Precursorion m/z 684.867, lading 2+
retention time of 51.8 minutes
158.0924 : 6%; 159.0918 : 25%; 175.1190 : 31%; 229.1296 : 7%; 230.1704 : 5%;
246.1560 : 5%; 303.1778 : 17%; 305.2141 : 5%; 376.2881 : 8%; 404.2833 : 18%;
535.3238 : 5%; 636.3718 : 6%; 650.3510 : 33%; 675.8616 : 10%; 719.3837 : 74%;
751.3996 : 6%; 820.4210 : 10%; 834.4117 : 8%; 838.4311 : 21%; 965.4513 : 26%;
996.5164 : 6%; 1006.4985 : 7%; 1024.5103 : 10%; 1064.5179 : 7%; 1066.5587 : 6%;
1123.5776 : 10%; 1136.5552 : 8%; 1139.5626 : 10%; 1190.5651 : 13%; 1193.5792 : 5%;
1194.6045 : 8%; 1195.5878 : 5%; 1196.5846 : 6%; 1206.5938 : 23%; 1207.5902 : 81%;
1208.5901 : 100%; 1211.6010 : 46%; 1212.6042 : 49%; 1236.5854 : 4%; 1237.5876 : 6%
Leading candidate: [TMTpro]-VMDTSWVAR
Match confidence: 0.99
PTMs: a TMTpro tag on the N-terminus; Formula: C54[13C]7H98N14[15N]2O17S; Theoretical neutral mass: 1367.7192 Da; Cleavages seen: 8 of 8; Taxon: Mus musculus
Peak identities: 175.1190: y1, 246.1560: y2, 719.3837: y6, 834.4117: y7, 965.4513: y8, 404.2833: b1, 535.3238: b2, 650.3510: b3, 751.3996: b4, 838.4311: b5, 1024.5103: b6, 1123.5776: b7, 158.0924: y1-NH3, 229.1296: y2-NH3, 820.4210: b5-H2O, 1006.4985: b6-H2O, 376.2881: a1, 996.5164: a6, 675.8616: parent-H2O++, 159.0918: immonium W, 305.2141: intact tag

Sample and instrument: Source species: Mus musculus. Conditions of this sample: extract: streptavidin-enriched biotinylated proteins; fraction: fraction 7. The proteins had been digested by trypsin. The spectra were recorded with HCD fragmentation.